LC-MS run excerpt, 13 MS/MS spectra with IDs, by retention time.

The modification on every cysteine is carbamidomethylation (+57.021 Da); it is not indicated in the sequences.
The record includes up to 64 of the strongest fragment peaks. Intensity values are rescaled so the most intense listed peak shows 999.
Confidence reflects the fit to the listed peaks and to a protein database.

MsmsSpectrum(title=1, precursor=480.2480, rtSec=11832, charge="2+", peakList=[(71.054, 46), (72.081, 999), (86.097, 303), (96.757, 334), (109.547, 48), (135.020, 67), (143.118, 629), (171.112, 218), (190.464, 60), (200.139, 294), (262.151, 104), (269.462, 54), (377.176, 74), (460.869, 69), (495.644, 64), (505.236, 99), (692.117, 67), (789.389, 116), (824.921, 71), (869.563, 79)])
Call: VAGGGLQDSR, probable
Annotation:
immonium V 72.081
immonium L/I 86.097
a2 143.118
b2 171.112
a3 200.139
y2 262.151
y3 377.176
y4 505.236
y8 789.389

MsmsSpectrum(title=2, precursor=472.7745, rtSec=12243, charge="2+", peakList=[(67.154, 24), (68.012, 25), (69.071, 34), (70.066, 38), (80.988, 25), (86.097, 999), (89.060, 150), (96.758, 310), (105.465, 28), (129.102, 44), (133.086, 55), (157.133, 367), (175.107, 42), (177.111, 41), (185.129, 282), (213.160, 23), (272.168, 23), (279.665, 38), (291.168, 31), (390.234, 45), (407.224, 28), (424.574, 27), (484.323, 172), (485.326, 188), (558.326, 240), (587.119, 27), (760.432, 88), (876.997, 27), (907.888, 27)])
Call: IATTPAVGSK, probable
Annotation:
immonium P 70.066
immonium L/I 86.097
y1-H2O 129.102
a2 157.133
b2 185.129
y6 2+ 279.665
y3 291.168
y4 390.234
y9-H2O 2+ 407.224
y6 558.326
y8 760.432

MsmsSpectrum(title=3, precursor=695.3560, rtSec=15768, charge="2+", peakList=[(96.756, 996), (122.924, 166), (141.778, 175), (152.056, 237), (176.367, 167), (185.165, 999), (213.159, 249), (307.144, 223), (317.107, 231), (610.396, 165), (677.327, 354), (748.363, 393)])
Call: LVNSDIAPSSVCK, probable
Annotation:
a2 185.165
b2 213.159
y2 307.144
internal NSD 317.107
y6 677.327
y7 748.363

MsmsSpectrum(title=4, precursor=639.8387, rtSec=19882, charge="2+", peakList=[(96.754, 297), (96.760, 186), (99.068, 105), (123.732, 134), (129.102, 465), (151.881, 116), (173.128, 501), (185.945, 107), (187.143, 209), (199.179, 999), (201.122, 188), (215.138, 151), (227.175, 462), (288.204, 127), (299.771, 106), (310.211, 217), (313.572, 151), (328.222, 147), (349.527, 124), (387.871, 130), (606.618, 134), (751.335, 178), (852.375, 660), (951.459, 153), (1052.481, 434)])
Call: ILTVTGEFNER, probable
Annotation:
internal TV-CO 173.128
internal LT-CO 187.143
a2 199.179
internal TV 201.122
internal LT 215.138
b2 227.175
b3-H2O 310.211
b3 328.222
y6 751.335
y7 852.375
y8 951.459
y9 1052.481

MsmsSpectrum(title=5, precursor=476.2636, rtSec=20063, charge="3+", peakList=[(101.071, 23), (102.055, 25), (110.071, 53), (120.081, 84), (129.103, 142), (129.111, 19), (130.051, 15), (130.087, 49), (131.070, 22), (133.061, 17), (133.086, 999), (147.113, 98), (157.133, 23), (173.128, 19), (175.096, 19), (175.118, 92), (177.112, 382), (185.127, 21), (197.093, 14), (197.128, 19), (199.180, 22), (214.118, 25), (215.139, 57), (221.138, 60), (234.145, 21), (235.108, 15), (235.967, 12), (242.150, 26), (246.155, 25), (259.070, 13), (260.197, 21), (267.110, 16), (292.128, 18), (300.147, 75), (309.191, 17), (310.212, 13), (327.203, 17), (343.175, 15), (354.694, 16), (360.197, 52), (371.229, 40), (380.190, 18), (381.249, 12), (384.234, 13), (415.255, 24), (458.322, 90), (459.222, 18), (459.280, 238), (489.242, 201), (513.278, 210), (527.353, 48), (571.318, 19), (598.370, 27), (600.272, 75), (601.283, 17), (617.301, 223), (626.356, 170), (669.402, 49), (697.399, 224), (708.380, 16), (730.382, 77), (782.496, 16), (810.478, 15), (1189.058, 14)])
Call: RQVEIALQENAR, secure
Annotation:
immonium Q 101.071
immonium E 102.055
a1 129.111
y1 175.118
y2 246.155
y5-H2O 2+ 300.147
y3-NH3 343.175
y3 360.197
b3 384.234
y4 489.242
b4 513.278
y5-NH3 600.272
y5 617.301
b5 626.356
a6 669.402
b6 697.399
y6 730.382
b7 810.478

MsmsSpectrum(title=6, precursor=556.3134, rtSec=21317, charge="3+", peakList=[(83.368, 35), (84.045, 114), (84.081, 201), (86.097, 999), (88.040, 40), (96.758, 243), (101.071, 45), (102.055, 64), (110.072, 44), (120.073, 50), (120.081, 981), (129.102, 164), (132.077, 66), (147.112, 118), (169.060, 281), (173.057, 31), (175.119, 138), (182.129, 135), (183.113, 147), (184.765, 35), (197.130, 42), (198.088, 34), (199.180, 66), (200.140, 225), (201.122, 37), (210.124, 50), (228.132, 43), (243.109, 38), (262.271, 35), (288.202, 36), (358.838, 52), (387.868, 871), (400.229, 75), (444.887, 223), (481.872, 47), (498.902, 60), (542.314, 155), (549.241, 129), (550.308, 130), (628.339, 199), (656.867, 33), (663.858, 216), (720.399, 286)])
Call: QVLAGDSIIVRDQPR, probable
Annotation:
immonium Q-NH3 84.045
immonium L/I 86.097
immonium D 88.040
a1 101.071
y1 175.119
a2 200.140
b2-H2O 210.124
b2 228.132
y3 400.229
y9 2+ 542.314
parent-H2O 3+ 550.308
y11 2+ 628.339
y12 2+ 663.858
y13 2+ 720.399

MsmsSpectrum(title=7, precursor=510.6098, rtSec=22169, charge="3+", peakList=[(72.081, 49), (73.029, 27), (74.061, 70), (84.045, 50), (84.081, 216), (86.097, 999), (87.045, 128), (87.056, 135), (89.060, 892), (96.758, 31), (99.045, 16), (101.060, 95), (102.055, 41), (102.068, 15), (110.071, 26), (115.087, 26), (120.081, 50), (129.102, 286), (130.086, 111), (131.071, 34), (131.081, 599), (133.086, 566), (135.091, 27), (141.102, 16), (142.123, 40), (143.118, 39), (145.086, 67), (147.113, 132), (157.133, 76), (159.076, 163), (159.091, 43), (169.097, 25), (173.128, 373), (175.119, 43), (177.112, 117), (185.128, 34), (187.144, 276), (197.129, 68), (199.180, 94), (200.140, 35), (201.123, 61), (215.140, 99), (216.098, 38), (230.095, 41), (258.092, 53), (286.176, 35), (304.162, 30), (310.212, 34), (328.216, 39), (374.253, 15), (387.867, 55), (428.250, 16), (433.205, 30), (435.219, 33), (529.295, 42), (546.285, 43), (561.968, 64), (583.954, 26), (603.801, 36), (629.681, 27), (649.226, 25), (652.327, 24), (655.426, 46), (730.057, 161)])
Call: IIPCFDEPALKAR, probable
Annotation:
immonium E-H2O 84.045
immonium K-NH3 84.081
immonium L/I 86.097
immonium E 102.055
immonium F 120.081
y1 175.119
a2 199.180
y6 2+ 328.216
y3 374.253
y11 3+ 435.219
y10 2+ 603.801
y11 2+ 652.327
y6 655.426

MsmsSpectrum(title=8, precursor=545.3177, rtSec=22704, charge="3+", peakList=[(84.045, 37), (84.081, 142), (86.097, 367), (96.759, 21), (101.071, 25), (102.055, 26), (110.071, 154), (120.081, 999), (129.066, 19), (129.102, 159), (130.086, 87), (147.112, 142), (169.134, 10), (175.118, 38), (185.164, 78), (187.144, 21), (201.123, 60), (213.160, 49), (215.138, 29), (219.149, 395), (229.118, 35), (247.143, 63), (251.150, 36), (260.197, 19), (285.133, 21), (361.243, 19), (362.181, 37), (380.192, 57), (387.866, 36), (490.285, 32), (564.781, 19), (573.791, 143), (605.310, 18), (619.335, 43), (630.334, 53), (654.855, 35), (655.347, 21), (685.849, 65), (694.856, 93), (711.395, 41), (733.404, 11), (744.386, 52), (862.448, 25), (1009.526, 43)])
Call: IVLAGAGGVKHDDLLR, probable
Annotation:
immonium K-NH3 84.081
immonium L/I 86.097
immonium H 110.071
y1 175.118
a2 185.164
b2 213.160
y12 2+ 619.335
y13 2+ 654.855
y14 2+ 711.395
Probably mixed in: FVEIHFEKDETIK (3+, m/z 545.62): y1 147.112, b2 247.143, y2 260.197, y3 361.243, y4 490.285, y5 605.310, y6 733.404, y7 862.448

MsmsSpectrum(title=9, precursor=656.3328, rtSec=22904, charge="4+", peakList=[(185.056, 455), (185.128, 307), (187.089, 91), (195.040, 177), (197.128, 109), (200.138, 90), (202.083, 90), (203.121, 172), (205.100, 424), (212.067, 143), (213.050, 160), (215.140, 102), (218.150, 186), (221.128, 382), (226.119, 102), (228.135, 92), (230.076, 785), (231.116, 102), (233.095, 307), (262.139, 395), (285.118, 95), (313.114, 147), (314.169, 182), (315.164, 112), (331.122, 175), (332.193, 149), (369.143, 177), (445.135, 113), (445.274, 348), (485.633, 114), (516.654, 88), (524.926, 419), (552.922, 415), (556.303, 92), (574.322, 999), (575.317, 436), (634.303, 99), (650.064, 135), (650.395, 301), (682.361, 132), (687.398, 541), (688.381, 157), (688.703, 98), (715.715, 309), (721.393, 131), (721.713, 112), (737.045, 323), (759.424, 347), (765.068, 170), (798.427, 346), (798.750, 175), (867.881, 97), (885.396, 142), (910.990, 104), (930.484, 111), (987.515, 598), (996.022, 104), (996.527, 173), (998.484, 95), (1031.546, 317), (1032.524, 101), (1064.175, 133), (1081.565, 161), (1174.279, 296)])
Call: DNTMVATAKEGKEFLGDQIELNAK, probable
Annotation:
y2-H2O 200.138
a2 202.083
b2-H2O 212.067
b2-NH3 213.050
y2 218.150
b2 230.076
b3-H2O 313.114
y3-NH3 315.164
b3 331.122
y3 332.193
b4-NH3 445.135
y4 445.274
y5-H2O 556.303
y5 574.322
y6 687.398
y22 3+ 798.427
y8 930.484
y9 987.515
y18 2+ 996.022
y18 2+ 13C 996.527
y19 2+ 1031.546

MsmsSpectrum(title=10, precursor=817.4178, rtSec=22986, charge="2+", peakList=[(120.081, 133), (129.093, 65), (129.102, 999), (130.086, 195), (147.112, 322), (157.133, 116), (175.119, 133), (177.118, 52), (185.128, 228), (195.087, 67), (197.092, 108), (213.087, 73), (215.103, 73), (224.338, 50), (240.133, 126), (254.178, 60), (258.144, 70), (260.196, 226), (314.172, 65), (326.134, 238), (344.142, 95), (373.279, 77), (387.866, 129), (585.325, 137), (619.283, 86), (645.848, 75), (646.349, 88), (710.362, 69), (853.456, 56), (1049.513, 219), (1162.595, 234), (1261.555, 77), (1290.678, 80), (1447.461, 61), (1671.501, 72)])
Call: (ac)-ATEKIDMSLDDIIK, secure
Annotation:
y1-H2O 129.102
y1-NH3 130.086
y1 147.112
b2-H2O 197.092
b2 215.103
internal EK-H2O 240.133
internal EK 258.144
y2 260.196
b3-H2O 326.134
b3 344.142
y3 373.279
b5 585.325
y11 2+ 645.848
y11 2+ 13C 646.349
y12 2+ 710.362
y9 1049.513
y10 1162.595
b11 1261.555
y11 1290.678

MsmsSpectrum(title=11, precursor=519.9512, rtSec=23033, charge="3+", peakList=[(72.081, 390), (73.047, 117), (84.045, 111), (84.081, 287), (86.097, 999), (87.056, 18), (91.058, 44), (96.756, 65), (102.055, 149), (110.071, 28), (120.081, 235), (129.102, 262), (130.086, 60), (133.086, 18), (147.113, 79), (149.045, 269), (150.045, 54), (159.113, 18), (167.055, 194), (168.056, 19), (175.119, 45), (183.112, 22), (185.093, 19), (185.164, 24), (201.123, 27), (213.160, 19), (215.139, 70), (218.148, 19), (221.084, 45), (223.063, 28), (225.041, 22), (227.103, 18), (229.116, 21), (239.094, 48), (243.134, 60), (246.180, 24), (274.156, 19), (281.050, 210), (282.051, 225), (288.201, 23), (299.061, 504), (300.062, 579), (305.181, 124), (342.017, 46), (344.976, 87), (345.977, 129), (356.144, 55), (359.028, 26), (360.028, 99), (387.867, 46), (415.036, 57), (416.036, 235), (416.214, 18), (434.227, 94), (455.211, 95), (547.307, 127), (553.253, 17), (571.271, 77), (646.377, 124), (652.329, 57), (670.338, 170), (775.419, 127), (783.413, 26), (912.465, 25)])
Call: KSPEEVIEVLESAK, secure
Annotation:
immonium V 72.081
immonium E-H2O 84.045
immonium K-NH3 84.081
immonium L/I 86.097
immonium E 102.055
y1-H2O 129.102
y1-NH3 130.086
y1 147.113
y2-NH3 201.123
y2 218.148
y5 2+ 274.156
y3 305.181
internal PEE 356.144
y4-H2O 416.214
y4 434.227
internal PEEV 455.211
y5 547.307
b5-H2O 553.253
b5 571.271
y6 646.377
b6-H2O 652.329
b6 670.338
y7 775.419
b7 783.413
b8 912.465

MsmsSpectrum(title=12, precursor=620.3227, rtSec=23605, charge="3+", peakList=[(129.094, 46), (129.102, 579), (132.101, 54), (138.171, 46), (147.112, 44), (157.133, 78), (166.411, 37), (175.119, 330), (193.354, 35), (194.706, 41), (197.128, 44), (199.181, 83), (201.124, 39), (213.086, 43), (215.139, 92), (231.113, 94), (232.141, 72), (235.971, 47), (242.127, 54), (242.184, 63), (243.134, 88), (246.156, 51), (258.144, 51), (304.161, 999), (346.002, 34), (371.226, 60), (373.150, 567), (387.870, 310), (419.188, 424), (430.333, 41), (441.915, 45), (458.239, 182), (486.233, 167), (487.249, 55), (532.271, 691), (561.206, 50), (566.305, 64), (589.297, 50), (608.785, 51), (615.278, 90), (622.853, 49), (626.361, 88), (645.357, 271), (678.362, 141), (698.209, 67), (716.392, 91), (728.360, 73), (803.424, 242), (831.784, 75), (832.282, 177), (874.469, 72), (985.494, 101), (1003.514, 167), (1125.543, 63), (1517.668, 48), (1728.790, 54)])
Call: (pyro)-QFNIELKEASAIIDER, secure
Annotation:
y1 175.119
internal IE-CO 215.139
a2 231.113
internal IE 243.134
internal KE 258.144
y2 304.161
internal ELK 371.226
b3 373.150
y3 419.188
a4 458.239
b4 486.233
y4 532.271
y10 2+ 566.305
b5 615.278
y11 2+ 622.853
y5 645.357
y12-H2O 2+ 678.362
y6 716.392
b6 728.360
y7 803.424
y8 874.469
b8 985.494
y9 1003.514
b10-H2O 1125.543

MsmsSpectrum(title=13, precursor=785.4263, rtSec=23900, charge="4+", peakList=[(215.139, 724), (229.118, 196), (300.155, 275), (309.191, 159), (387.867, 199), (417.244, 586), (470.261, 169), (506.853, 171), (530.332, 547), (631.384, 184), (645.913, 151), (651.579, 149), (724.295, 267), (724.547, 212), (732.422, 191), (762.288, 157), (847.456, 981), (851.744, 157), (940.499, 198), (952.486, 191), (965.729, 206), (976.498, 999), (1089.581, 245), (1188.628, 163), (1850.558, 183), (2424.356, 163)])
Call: VALDAPVLNKVDTKDELEVLEDTTILER, probable
Annotation:
internal TI 215.139
internal LD 229.118
internal ALD 300.155
y3 417.244
b5 470.261
y4 530.332
y5 631.384
y6 732.422
y7 847.456
y16 2+ 952.486
y8 976.498
y9 1089.581
y10 1188.628

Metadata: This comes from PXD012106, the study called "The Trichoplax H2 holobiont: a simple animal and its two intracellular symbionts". The sample is from Trichoplax sp. H2. Experimental condition: material: whole animals. The digestion used trypsin. The instrument in this experiment was Q Exactive; ions were fragmented by HCD.